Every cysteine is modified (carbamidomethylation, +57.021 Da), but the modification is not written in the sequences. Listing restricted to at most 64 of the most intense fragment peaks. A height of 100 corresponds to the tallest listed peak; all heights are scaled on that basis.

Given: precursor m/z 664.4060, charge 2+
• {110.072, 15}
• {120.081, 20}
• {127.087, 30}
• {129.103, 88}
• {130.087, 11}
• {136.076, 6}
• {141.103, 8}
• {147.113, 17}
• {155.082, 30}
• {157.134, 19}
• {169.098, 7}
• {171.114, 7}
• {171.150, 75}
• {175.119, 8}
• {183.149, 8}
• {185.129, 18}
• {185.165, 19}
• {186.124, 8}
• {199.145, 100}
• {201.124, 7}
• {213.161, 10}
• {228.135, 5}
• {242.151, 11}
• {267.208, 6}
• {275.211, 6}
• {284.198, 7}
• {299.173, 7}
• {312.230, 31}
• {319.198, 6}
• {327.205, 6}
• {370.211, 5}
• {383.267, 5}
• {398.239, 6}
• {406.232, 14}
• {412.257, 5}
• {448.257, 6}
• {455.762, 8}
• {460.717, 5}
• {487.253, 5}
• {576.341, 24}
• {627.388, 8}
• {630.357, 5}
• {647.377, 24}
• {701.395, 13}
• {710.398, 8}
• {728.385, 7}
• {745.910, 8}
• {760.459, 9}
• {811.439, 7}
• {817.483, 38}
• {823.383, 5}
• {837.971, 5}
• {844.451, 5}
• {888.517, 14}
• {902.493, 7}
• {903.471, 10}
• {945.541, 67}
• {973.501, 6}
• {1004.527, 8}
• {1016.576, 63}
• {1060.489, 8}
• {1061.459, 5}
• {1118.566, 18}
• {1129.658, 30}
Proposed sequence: VVIAGAGLAGLSTAK
Assignment confidence: 99%
Chemical formula: C59H106N16O18 | Calculated monoisotopic mass: 1326.7871 Da | Precursor error: +7.8 ppm | Explained intensity: 68% | Bonds covered: 11 of 14 | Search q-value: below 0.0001 | Order not fixed by the main ion series: G10-L11, T13-A14
Fragment annotation: y1-18 at 129.103 | y1-17 at 130.087 | y1 at 147.113 | internal IA-28 at 157.134 | internal GL at 171.114 | a2 at 171.150 | internal IA at 185.129 | internal VI-28 at 185.165 | b2 at 199.145 | y2-17 at 201.124 | internal VI at 213.161 | internal IAG at 242.151 | internal VIA at 284.198 | internal GAGL at 299.173 | b3 at 312.230 | y3 at 319.198 | b4 at 383.267 | y4 at 406.232 | y6 at 576.341 | y7 at 647.377 | y8 at 760.459 | y9 at 817.483 | y10 at 888.517 | y11 at 945.541 | y12 at 1016.576 | y13 at 1129.658

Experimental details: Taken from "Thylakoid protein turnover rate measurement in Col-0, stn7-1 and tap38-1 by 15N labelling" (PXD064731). The sample under study is from Arabidopsis thaliana. Recorded for this sample: strain: Col-0; genotype: wild type; treatment: 15N metabolic labelling. Enzyme used for proteolysis: trypsin. Note that the data were acquired on Orbitrap Exploris 240 with HCD fragmentation.